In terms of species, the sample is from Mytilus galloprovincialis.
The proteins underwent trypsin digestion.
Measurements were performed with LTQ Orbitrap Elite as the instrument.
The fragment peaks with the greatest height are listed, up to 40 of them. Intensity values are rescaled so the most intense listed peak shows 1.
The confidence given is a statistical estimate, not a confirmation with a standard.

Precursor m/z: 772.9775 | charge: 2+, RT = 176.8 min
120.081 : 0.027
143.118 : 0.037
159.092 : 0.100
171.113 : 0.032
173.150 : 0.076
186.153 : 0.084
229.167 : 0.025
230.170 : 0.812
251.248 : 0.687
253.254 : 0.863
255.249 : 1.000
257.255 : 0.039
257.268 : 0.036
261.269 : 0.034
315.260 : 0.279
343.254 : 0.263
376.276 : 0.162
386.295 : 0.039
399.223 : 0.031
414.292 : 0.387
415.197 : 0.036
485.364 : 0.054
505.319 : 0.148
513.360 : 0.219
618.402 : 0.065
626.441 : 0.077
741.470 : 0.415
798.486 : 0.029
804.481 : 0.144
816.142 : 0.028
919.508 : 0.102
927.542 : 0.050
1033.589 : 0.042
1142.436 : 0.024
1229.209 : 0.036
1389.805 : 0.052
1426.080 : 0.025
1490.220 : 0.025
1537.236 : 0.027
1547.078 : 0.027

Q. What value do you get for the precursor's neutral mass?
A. 1543.940 Da, found by subtracting 1.00728 from the m/z and multiplying the difference by 2.

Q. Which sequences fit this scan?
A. (tmt)-IAVLDWIEK(tmt)
Match confidence: very strong, 99%

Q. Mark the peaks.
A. 159.09: Imm-W | 230.17: whole tag | 315.26: a1 | 343.25: b1 | 376.28: y1 | 386.30: a2 | 399.22: int. AVLD | 414.29: b2 | 415.20: int. LDW | 485.36: a3 | 505.32: y2 | 513.36: b3 | 618.40: y3 | 626.44: b4 | 741.47: b5 | 804.48: y4 | 919.51: y5 | 927.54: b6